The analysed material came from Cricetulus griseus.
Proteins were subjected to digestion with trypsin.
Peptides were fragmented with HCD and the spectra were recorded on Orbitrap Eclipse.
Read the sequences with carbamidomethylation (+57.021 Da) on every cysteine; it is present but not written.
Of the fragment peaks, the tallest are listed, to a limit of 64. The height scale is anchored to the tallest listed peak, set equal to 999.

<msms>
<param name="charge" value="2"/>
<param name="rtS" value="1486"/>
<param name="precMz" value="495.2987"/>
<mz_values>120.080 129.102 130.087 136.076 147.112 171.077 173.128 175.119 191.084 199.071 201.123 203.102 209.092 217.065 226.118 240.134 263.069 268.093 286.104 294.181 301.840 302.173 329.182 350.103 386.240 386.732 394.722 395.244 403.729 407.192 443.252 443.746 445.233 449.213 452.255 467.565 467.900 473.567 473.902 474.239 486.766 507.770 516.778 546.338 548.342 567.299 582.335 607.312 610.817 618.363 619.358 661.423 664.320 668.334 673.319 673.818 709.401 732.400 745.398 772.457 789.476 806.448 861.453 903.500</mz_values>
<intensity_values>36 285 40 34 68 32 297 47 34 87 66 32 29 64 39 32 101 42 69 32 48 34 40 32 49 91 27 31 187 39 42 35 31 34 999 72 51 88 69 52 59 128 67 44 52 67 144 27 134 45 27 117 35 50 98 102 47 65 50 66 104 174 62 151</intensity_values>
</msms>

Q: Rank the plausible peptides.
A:
#1 SLQLTATKK: secure

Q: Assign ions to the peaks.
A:
- 173.128: a2+
- 129.102: y1-H2O+
- 661.423: y6+
- 789.476: y7+
- 386.732: y7-NH3++
- 147.112: y1+
- 201.123: b2+
- 772.457: y7-NH3+
- 548.342: y5+
- 386.240: y7-H2O++
- 329.182: b3+
- 130.087: y1-NH3+
- 395.244: y7++

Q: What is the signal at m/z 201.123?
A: m/z: 201.123 | Ion: b2+ | Description: the first 2 residues (SL), charge 1+

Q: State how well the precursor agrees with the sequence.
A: Calculation gives m/z 495.3031, hence an error of -8.9 ppm.

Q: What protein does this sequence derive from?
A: Peroxiredoxin-6 (H671_5g14835, A0A061HYZ1), residues 173 to 181 (not unique: other genes encoding it, 1).